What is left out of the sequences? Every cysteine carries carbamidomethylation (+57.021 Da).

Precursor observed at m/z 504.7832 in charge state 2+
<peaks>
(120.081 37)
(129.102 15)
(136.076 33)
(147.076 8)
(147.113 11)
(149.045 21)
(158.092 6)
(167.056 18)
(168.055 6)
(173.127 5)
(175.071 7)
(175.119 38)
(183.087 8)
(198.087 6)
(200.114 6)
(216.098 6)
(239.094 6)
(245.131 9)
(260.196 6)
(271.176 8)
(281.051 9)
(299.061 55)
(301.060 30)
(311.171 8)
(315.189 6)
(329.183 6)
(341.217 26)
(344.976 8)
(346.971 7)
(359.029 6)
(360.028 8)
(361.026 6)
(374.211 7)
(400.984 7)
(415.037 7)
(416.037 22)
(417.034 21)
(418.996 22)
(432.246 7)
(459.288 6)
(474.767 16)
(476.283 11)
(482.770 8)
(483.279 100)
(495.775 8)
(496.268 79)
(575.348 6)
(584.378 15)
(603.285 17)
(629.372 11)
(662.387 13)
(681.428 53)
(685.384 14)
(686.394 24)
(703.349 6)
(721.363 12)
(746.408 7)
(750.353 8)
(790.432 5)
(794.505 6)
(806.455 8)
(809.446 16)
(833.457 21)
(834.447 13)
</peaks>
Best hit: (carb)-RFSVSTLR, 80%
Ions assigned:
<peaks>
(120.081 37) <immonium F>
(129.102 15) <unassigned>
(136.076 33) <unassigned>
(147.076 8) <unassigned>
(147.113 11) <unassigned>
(149.045 21) <unassigned>
(158.092 6) <y1-NH3>
(167.056 18) <unassigned>
(168.055 6) <unassigned>
(173.127 5) <unassigned>
(175.071 7) <unassigned>
(175.119 38) <y1>
(183.087 8) <unassigned>
(198.087 6) <unassigned>
(200.114 6) <b1>
(216.098 6) <unassigned>
(239.094 6) <unassigned>
(245.131 9) <unassigned>
(260.196 6) <unassigned>
(271.176 8) <y2-NH3>
(281.051 9) <unassigned>
(299.061 55) <unassigned>
(301.060 30) <unassigned>
(311.171 8) <unassigned>
(315.189 6) <unassigned>
(329.183 6) <unassigned>
(341.217 26) <unassigned>
(344.976 8) <unassigned>
(346.971 7) <unassigned>
(359.029 6) <unassigned>
(360.028 8) <unassigned>
(361.026 6) <unassigned>
(374.211 7) <unassigned>
(400.984 7) <unassigned>
(415.037 7) <unassigned>
(416.037 22) <unassigned>
(417.034 21) <unassigned>
(418.996 22) <unassigned>
(432.246 7) <unassigned>
(459.288 6) <unassigned>
(474.767 16) <unassigned>
(476.283 11) <y4>
(482.770 8) <unassigned>
(483.279 100) <unassigned>
(495.775 8) <parent-H2O²⁺>
(496.268 79) <parent-NH3²⁺>
(575.348 6) <y5>
(584.378 15) <unassigned>
(603.285 17) <b5-NH3>
(629.372 11) <unassigned>
(662.387 13) <y6>
(681.428 53) <unassigned>
(685.384 14) <unassigned>
(686.394 24) <unassigned>
(703.349 6) <b6-H2O>
(721.363 12) <b6>
(746.408 7) <unassigned>
(750.353 8) <unassigned>
(790.432 5) <unassigned>
(794.505 6) <unassigned>
(806.455 8) <a7>
(809.446 16) <y7>
(833.457 21) <unassigned>
(834.447 13) <b7>
</peaks>

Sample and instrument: The material is from Mus musculus. The study profiles the protein composition of 80S monosomes purified from nine adult mouse tissues to look for tissue-specific ribosome heterogeneity. It also profiles testes at 1, 2, 3 and 4 weeks after birth to follow ribosome composition during testis development. Sample conditions: material: liver; time: adult; extract: 80S ribosome (monosome) proteins. Peptides were generated by digestion with trypsin. Run on Orbitrap Fusion Lumos, fragmented with HCD.